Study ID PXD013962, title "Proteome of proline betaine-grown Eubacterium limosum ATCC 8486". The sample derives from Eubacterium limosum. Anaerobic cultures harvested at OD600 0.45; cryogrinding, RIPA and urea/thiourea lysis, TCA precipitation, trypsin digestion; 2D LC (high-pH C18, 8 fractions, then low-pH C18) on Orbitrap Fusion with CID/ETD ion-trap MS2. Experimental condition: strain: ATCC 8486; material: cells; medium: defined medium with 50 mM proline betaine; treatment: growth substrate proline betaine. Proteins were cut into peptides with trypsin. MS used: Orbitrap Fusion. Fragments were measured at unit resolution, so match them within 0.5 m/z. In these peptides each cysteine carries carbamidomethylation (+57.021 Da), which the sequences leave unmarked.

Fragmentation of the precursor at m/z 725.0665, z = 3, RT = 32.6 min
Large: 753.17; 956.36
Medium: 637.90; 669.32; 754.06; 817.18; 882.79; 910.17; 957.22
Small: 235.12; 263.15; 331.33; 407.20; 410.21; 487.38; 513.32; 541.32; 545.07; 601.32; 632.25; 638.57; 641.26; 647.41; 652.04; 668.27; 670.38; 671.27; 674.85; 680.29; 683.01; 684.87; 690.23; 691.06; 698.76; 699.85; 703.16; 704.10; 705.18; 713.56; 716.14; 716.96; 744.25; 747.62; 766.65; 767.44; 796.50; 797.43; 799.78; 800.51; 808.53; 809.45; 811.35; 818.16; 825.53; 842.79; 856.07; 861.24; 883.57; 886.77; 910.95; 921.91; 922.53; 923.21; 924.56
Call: YVFMQPN[+0.9840]GVLVQPLVPSKR (medium, 70%)
Neutral mass: 2172.178 Da
Fragment ions:
m/z 263.15: b2
m/z 410.21: b3
m/z 487.38: y4
m/z 541.32: b4
m/z 637.90: y17^3 or y12-H2O^2
m/z 669.32: b5
m/z 670.38: b5 iso1
m/z 753.17: y14^2
m/z 796.50: y7
m/z 817.18: y15^2
m/z 882.79: y16^2
m/z 924.56: y8
m/z 956.36: y17^2